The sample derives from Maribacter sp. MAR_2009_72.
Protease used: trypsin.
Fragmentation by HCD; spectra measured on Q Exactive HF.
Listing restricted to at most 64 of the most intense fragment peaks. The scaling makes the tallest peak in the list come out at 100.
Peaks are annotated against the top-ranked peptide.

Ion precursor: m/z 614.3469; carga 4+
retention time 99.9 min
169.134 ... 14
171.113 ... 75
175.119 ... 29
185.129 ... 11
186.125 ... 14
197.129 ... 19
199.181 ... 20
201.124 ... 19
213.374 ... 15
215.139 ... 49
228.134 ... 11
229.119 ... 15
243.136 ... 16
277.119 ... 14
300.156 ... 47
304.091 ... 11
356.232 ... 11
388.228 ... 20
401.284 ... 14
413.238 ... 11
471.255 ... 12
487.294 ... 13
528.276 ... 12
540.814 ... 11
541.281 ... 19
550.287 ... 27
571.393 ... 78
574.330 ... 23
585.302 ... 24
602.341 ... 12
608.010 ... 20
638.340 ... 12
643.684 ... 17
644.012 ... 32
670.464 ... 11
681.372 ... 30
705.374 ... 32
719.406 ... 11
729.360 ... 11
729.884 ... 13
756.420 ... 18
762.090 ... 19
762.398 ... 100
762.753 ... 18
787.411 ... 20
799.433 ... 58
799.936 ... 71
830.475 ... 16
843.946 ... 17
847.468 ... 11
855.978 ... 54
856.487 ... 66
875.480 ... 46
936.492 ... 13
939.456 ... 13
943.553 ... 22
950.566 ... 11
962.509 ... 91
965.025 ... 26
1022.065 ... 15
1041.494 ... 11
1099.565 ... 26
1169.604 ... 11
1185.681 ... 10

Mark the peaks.
171.113 b2, 175.119 y1, 186.125 internal GK, 201.124 internal SI, 215.139 internal EI-CO, 228.134 internal LGG, 229.119 internal VE, 243.136 internal EI, 300.156 b3, 356.232 internal LGGK, 388.228 y3, 413.238 b4, 487.294 y4, 541.281 y10-H2O^2, 550.287 y10^2, 574.330 y5, 643.684 y18^3, 681.372 y19^3, 705.374 y6, 729.884 y13^2, 762.090 y21^3, 762.398 y7, 787.411 y14^2, 843.946 y15^2, 875.480 y8, 962.509 y9, 965.025 y18^2, 1099.565 y10

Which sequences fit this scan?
{"AVEILGGKIDFVLHSIGMSVNVR": "very strong, 99%"}

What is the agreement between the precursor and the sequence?
The error is +4.9 ppm, given a calculated m/z of 614.3439.

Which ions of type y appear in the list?
y1, y3, y4, y5, y6, y7, y8, y9, y10, y13, y14, y15, y18, y19 and y21.